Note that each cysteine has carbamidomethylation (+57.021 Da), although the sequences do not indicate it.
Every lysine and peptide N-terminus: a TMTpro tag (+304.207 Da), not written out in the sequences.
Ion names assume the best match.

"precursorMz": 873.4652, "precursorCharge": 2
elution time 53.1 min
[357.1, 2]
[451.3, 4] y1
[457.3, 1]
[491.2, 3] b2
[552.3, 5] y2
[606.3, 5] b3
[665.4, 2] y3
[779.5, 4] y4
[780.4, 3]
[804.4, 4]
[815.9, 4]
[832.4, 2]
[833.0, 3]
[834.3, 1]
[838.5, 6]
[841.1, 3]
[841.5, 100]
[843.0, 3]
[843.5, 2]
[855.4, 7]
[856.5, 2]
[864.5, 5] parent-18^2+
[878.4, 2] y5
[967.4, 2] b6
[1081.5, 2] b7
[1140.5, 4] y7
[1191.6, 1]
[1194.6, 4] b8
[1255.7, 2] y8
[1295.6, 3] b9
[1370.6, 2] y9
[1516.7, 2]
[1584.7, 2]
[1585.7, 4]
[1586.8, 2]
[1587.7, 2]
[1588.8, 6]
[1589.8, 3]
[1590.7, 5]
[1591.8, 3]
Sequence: ADDM(+15.99)DVNITK (secure)
Calculated mass: 1744.9162 Da
Mass error: -0.2 ppm
Share of listed intensity explained: 22%
Cleavages seen: 8 of 9
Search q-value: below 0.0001
Taxon: Streptomyces formicae

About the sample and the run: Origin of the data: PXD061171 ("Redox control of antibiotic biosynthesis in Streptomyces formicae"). Source organism: Streptomyces formicae. The enzyme used for digestion was trypsin. Precursors were fragmented using CID; instrument: Orbitrap Eclipse. Expect fragment mass errors of up to 0.5 m/z.